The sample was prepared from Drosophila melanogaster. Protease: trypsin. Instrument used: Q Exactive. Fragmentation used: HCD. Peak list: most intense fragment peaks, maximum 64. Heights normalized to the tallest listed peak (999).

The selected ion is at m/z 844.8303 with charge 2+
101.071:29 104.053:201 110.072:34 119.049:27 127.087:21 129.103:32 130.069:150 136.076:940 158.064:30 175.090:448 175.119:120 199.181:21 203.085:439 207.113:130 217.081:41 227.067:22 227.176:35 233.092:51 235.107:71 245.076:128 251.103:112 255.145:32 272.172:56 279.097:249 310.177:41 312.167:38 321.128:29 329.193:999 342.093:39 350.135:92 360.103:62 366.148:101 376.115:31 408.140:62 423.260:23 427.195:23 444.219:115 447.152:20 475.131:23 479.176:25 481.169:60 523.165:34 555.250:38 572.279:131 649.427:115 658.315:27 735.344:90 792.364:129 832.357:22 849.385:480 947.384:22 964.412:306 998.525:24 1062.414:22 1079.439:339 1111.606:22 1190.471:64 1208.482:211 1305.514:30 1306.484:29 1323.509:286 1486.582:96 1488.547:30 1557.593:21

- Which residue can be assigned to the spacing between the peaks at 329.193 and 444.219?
  It works out to 115.026, which fits aspartate (D) (residue mass 115.027).

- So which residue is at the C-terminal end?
  It is arginine (R).

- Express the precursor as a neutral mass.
  1687.646 Da = 2 × (m/z − 1.00728).

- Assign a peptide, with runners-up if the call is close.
  1. MAYDEDDGGYQDGPR (0.99)

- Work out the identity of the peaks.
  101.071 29 Q immonium
104.053 201 M immonium
110.072 34 ?
119.049 27 ?
127.087 21 ?
129.103 32 ?
130.069 150 ?
136.076 940 Y immonium
158.064 30 ?
175.090 448 a2
175.119 120 y1
199.181 21 ?
203.085 439 b2
207.113 130 int(AY-CO)
217.081 41 int(DE-CO)
227.067 22 int(DE-H2O)
227.176 35 ?
233.092 51 ?
235.107 71 int(AY)
245.076 128 int(DE)
251.103 112 int(YD-CO)
255.145 32 y2-NH3
272.172 56 y2
279.097 249 int(YD)
310.177 41 ?
312.167 38 y3-NH3
321.128 29 ?
329.193 999 y3
342.093 39 int(DED-H2O)
350.135 92 int(AYD)
360.103 62 int(DED)
366.148 101 b3
376.115 31 ?
408.140 62 int(YDE)
423.260 23 ?
427.195 23 y4-NH3
444.219 115 y4
447.152 20 ?
475.131 23 int(DEDD)
479.176 25 int(AYDE)
481.169 60 ?
523.165 34 int(YDED)
555.250 38 y5-NH3
572.279 131 y5
649.427 115 ?
658.315 27 ?
735.344 90 y6
792.364 129 y7
832.357 22 y8-NH3
849.385 480 y8
947.384 22 y9-NH3
964.412 306 y9
998.525 24 ?
1062.414 22 y10-NH3
1079.439 339 y10
1111.606 22 ?
1190.471 64 y11-H2O
1208.482 211 y11
1305.514 30 ?
1306.484 29 y12-NH3
1323.509 286 y12
1486.582 96 y13
1488.547 30 ?
1557.593 21 ?

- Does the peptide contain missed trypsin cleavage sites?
  No site was missed.

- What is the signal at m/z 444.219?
  The ion observed at m/z 444.219 is y4. It represents the last 4 residues (DGPR), charge 1+.